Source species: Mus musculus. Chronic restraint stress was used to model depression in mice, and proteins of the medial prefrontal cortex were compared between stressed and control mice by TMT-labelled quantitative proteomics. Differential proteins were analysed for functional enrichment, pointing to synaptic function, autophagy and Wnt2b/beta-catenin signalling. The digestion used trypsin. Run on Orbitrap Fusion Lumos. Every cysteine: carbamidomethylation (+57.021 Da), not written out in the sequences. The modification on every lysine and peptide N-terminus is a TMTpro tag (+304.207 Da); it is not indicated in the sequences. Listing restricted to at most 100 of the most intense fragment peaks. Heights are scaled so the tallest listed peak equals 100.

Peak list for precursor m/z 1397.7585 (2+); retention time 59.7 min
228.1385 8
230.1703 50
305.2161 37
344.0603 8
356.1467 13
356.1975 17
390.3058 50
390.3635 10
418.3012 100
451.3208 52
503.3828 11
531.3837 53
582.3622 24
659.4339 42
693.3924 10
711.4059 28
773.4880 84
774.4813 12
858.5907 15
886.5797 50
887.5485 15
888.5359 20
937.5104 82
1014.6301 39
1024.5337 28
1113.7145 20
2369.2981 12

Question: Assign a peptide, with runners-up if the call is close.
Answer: ILQNIQVFDFTFSPEEMK, probability 99%

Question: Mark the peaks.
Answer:
  418.3012 b1
  773.4880 b4
  937.5104 y5
  531.3837 b2
  451.3208 y1
  390.3058 a1
  886.5797 b5
  1014.6301 b6
  305.2161 intact tag
  711.4059 y3
  1024.5337 y6
  582.3622 y2
  356.1467 int PEE
  503.3828 a2
  693.3924 y3-H2O

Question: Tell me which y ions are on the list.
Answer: y1, y2, y3, y5 and y6.